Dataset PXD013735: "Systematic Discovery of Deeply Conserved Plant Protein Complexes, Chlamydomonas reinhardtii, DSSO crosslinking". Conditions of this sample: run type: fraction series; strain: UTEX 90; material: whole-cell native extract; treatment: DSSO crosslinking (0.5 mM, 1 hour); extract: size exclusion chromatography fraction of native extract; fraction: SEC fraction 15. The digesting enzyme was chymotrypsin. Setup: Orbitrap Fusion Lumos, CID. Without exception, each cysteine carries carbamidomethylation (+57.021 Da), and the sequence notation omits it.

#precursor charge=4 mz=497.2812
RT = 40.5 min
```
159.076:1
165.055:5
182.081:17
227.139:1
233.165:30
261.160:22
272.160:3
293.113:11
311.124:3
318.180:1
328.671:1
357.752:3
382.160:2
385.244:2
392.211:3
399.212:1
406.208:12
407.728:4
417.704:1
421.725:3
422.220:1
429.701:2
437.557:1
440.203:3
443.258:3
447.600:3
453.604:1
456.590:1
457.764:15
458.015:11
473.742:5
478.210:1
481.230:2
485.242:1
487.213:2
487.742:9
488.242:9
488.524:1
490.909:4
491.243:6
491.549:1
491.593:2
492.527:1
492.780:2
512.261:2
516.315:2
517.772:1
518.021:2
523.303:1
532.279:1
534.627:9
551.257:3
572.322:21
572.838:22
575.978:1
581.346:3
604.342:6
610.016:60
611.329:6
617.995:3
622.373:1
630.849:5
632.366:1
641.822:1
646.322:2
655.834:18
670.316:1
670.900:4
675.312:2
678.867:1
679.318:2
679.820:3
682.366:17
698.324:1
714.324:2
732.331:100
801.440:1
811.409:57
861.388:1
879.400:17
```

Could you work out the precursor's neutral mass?
1985.096 Da, which is the difference m/z − 1.00728 multiplied by 4.

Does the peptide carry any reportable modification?
Yes, modified as follows: oxidation on M5.

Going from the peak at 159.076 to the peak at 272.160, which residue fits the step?
Peak-to-peak difference 113.084; matches leucine or isoleucine (L/I), residue mass 113.084.

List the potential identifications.
SALIM[Oxidation]NPVVESDKKRAVL (very high, 99%)

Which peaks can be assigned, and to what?
b2 = 159.076, b3 = 272.160, y6++ = 357.752, b4 = 385.244, y12+++ = 447.600, y16++++ = 457.764, y16++++ isotope = 458.015, precursor-H2O++++ = 492.780, y9++ = 523.303, b5 = 532.279, y14+++ = 534.627, y15+++ = 572.322, y10++ = 572.838, y16+++ = 610.016, y11++ = 622.373, b6 = 646.322, y12++ = 670.900, y14++ = 801.440